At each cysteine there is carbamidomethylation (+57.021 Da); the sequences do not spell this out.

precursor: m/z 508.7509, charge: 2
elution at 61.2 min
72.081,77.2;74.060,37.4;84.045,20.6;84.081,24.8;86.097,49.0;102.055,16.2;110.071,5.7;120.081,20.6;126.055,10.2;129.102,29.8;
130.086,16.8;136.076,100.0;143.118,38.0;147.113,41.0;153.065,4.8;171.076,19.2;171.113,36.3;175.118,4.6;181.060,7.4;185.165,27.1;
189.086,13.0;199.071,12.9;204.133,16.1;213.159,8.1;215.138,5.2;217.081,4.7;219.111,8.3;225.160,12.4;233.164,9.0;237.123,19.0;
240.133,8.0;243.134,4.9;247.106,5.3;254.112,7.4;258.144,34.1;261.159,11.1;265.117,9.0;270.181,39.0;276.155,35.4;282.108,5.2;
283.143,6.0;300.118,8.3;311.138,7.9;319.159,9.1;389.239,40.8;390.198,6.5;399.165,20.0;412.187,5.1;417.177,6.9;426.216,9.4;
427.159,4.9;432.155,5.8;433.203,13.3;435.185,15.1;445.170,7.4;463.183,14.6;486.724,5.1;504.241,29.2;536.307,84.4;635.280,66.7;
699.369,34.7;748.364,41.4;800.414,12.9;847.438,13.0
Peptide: ESTYFLEK (confidence 99%)
Modified residues: none; Molecular formula: C47H69N9O16; Calculated mass: 1015.4862 Da; Backbone bonds with an ion: 6 of 7; Organism: Bacillus atrophaeus; Neutral mass: 1015.487 Da; Stretches of unproven order: E1-S2
Ions assigned: imm. T = 74.060, imm. E-H2O = 84.045, imm. K-NH3 = 84.081, imm. L/I = 86.097, a1 = 102.055, imm. F = 120.081, y1-H2O = 129.102, y1-NH3 = 130.086, imm. Y = 136.076, y1 = 147.113, a2 = 189.086, b2-H2O = 199.071, LE-CO internal = 215.138, b2 = 217.081, FL-CO internal = 233.164, TY-CO internal = 237.123, LE internal = 243.134, TY-H2O internal = 247.106, y2-H2O = 258.144, FL internal = 261.159, TY internal = 265.117, y2 = 276.155, YF-CO internal = 283.143, b3-H2O = 300.118, YF internal = 311.138, y3 = 389.239, TYF internal = 412.187, b4-H2O = 463.183, y4 = 536.307, y5 = 699.369, y6 = 800.414
Likely interfering peptide: GLVIMANDGK [z=2] - b2 = 171.113, y2 = 204.133, b3 = 270.181, y3 = 319.159, y4 = 433.203, y5 = 504.241, y6 = 635.280, y7 = 748.364, y8 = 847.438

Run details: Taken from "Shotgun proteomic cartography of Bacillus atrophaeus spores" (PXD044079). The biological material was derived from Bacillus atrophaeus ATCC 9372. Experimental condition: strain: ATCC 9372; material: spores; extract: SDS-PAGE single band, trypsin digest. Cleaved with trypsin. Source instrument: Q Exactive HF.